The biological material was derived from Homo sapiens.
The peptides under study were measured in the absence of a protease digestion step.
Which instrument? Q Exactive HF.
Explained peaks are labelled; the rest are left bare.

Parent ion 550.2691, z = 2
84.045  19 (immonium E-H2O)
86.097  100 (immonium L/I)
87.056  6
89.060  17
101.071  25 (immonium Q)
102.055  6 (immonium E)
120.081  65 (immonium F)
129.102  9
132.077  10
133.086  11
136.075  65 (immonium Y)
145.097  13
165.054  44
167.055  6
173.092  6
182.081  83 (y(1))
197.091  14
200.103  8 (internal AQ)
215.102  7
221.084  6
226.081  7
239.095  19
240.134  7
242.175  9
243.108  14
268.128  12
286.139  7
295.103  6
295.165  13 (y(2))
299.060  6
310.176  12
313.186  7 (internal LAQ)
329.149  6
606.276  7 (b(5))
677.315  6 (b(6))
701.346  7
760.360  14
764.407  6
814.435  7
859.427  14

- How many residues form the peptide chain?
  9 residues long.

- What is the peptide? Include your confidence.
  FSEELAQLY 0.99